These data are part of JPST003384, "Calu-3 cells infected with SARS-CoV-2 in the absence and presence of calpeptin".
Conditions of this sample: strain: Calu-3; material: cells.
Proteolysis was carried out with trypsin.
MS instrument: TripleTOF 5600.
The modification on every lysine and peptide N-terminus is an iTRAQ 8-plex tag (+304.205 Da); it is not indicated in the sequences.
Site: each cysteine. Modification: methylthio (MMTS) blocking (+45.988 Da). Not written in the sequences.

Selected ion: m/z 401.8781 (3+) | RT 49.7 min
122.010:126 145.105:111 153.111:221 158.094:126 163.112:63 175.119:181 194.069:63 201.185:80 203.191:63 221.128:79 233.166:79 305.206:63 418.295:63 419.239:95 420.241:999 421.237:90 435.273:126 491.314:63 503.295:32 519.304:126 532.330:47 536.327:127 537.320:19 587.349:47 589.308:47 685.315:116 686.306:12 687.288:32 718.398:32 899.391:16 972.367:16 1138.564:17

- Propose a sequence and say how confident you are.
  DVCTFLR
Certainty: confident, 98%

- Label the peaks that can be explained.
  158.094: y1-NH3
175.119: y1
420.241: b1
435.273: y3
491.314: a2
519.304: b2
536.327: y4
685.315: y5

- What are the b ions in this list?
  b1 and b2.

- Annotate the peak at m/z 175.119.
  The signal at m/z 175.119 corresponds to y1, namely the last residue (R), charge 1+.

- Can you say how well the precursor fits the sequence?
  A theoretical m/z of 401.8771 puts the error at +2.5 ppm.